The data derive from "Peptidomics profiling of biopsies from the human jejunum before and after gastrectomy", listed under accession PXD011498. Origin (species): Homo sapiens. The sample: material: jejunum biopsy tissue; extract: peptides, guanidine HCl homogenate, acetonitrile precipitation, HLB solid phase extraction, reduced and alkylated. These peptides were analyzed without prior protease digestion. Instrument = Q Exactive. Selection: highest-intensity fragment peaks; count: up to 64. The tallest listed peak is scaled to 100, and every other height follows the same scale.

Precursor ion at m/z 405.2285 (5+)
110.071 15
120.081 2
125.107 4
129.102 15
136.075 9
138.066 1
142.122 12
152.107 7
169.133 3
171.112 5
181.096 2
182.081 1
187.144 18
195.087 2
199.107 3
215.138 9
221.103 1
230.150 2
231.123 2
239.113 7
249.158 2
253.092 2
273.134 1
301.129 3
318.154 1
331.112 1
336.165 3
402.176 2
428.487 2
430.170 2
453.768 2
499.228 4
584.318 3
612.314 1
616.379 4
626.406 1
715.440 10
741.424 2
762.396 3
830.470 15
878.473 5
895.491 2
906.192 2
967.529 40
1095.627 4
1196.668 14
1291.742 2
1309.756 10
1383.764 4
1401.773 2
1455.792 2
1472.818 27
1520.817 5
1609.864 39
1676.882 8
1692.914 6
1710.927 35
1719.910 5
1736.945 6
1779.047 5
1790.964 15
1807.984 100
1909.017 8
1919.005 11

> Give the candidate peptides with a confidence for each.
{"LTPTHYLTKHDVERLKA": "high"}

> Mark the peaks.
1807.984 y15, 967.529 y8, 1609.864 y13, 1710.927 y14, 1472.818 y12, 187.144 a2, 110.071 immonium H, 1790.964 y15-NH3, 830.470 y7, 1196.668 y10, 1309.756 y11, 715.440 y6, 215.138 b2, 136.075 immonium Y, 1909.017 y16, 239.113 int(TH), 1692.914 y14-H2O, 171.112 int(TP-CO), 1095.627 y9, 616.379 y5, 499.228 int(PTHY), 199.107 int(TP), 336.165 int(PTH), 301.129 int(HY), 895.491 y15-H2O(2+), 253.092 int(HD), 1455.792 y12-NH3, 181.096 int(TP-H2O), 230.150 int(TK), 1291.742 y11-H2O, 402.176 int(THY), 318.154 int(PTH-H2O), 273.134 int(HY-CO), 612.314 int(PTHYL), 221.103 int(TH-H2O)

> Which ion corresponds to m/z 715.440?
m/z 715.440 is identified as y6, representing the last 6 residues (VERLKA), charge 1+.

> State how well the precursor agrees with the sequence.
The m/z should be 405.2284 in theory, so the error is +0.2 ppm.